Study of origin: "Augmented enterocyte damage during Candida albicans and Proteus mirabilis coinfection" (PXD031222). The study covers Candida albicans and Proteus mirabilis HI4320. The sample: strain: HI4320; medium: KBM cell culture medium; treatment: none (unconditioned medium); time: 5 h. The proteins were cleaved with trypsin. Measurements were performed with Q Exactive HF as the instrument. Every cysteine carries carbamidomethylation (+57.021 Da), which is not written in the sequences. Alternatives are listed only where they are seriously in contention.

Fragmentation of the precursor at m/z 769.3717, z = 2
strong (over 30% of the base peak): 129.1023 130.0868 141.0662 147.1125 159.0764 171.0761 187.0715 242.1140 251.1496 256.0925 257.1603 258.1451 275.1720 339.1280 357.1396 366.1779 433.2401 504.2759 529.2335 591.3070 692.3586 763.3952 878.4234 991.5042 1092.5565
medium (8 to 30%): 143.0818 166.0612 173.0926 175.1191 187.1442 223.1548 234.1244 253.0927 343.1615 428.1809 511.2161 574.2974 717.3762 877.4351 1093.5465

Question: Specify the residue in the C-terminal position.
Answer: Lysine [K].

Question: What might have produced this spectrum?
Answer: ADSTATIN(+0.98)ATSAGTQK [confident, 99%]

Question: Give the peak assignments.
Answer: 147.1125 is y1 | 275.1720 is y2 | 433.2401 is y4 | 504.2759 is y5 | 591.3070 is y6 | 692.3586 is y7 | 763.3952 is y8 | 878.4234 is y9 | 991.5042 is y10 | 1092.5565 is y11 | 187.0715 is b2 | 129.1023 is y1-H2O | 130.0868 is y1-NH3 | 257.1603 is y2-H2O | 258.1451 is y2-NH3 | 256.0925 is b3-H2O | 357.1396 is b4-H2O | 428.1809 is b5-H2O | 159.0764 is a2 | 173.0926 is internal TA

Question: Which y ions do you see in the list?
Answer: y1, y2, y4, y5, y6, y7, y8, y9, y10 and y11.